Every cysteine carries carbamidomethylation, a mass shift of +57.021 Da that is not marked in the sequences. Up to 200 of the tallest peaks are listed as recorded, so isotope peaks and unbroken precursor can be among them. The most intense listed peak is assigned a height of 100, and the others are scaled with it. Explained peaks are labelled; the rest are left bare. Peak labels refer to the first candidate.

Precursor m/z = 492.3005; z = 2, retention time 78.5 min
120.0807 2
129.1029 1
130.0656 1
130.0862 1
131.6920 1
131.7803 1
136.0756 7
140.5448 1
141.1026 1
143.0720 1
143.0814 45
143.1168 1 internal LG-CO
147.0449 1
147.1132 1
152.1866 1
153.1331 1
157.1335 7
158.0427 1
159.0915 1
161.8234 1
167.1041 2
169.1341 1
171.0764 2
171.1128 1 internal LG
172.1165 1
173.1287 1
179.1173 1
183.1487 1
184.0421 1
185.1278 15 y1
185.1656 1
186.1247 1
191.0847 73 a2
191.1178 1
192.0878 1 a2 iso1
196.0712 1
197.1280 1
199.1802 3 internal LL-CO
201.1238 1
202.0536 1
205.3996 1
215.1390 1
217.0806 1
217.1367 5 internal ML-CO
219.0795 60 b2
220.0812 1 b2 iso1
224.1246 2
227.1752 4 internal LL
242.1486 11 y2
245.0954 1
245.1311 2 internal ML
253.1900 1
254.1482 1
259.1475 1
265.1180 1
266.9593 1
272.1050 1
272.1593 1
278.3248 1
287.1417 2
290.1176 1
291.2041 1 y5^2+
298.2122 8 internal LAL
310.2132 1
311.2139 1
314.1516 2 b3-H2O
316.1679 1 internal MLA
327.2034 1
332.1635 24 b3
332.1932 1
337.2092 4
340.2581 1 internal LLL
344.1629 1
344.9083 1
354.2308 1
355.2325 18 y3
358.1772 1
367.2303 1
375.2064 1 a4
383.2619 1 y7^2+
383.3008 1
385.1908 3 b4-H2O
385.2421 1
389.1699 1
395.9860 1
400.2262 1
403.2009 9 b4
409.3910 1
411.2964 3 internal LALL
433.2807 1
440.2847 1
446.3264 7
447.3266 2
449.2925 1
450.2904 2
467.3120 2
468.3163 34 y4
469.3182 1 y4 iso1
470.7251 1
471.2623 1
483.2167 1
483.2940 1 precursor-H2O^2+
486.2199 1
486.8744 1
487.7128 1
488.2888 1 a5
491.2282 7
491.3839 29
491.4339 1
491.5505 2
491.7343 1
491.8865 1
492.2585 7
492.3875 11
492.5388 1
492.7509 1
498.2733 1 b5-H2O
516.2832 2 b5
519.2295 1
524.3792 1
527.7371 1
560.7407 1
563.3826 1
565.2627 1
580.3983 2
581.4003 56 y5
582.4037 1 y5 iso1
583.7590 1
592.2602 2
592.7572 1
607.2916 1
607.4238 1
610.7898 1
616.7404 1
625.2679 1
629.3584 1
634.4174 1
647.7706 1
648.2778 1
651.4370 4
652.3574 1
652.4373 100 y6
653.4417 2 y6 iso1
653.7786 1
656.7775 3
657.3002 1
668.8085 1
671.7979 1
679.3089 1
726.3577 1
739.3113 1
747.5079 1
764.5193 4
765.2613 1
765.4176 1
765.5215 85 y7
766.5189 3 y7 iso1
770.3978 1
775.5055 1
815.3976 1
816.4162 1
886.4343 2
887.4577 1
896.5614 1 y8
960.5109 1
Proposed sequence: SMLALLLGR[Label:13C(6)15N(4)]
Match confidence: 0.99
Chemical formula: C37[13C]6H80N8[15N]4O11S
Precursor error: -0.9 ppm
Explained intensity: 70%
Cleavages seen: 8 of 8
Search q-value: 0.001
Source protein: DCN1-like protein 5 (DCUN1D5, Q9BTE7)
Residues: 164-172
Organism: Homo sapiens
Measured neutral mass: 982.586 Da
Order not shown by the fragments: none

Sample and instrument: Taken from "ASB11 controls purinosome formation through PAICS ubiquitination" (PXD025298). Origin (species): Homo sapiens. SILAC-labelled (Arg10/Lys6 vs light) human kidney cells treated with 1 mM MG132 for 16 h; urea lysis, Lys-C/trypsin digestion, anti-K-ε-GG ubiquitin remnant enrichment, nanoLC-MS/MS on Orbitrap Elite. Conditions of this sample: material: kidney cells; treatment: proteasome inhibitor MG132; dose: 1 mM; time: 16 hours; medium: SILAC DMEM with 10% dialyzed fetal bovine serum; extract: K-ε-GG ubiquitin remnant peptide enrichment; method: SILAC (heavy Arg10/Lys6 vs light), Orbitrap Elite; silac mix: ASB11 overexpression (heavy) vs empty vector (light). Digestion was done with trypsin. Note that fragmentation was by HCD.